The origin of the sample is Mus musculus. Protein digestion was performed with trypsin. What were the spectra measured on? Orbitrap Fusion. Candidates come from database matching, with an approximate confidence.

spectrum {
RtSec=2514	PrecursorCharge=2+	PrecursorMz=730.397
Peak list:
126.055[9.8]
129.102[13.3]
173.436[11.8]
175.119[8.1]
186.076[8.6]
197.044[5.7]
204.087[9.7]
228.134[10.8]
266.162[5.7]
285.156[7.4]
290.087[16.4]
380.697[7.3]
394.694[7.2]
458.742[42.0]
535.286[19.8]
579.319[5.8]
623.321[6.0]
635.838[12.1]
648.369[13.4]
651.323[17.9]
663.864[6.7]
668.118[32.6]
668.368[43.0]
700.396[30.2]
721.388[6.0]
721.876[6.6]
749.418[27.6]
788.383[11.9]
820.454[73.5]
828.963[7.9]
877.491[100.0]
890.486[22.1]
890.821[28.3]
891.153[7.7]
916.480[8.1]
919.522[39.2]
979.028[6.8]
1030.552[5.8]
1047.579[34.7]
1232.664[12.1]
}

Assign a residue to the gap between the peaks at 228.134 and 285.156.
Here the gap is 57.022, a match for glycine (G) with its residue mass of 57.021.

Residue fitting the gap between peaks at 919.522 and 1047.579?
The peaks are 128.057 apart, matching glutamine (Q) with residue mass 128.059.

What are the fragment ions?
[(175.119, "y1 +R"), (535.286, "y5"), (648.369, "y6 +L"), (749.418, "y7 +T"), (820.454, "y8 +A"), (919.522, "y9 +V"), (1047.579, "y10 +Q"), (1232.664, "y12 +GQ"), (228.134, "b2 +LN"), (285.156, "b3 +G"), (1030.552, "y10-NH3"), (579.319, "y11-H2O(2+)"), (623.321, "b6-NH3"), (721.388, "precursor-H2O(2+)")]

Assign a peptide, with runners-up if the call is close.
  LNGQQVATLSATTR | confident, 99%

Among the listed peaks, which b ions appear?
b2 and b3.

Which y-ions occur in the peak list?
y1, y5, y6, y7, y8, y9, y10 and y12.

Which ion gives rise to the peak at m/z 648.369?
Identity of m/z 648.369: y6 - the last 6 residues (LSATTR), charge 1+.

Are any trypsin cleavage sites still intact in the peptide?
Missed sites: 0.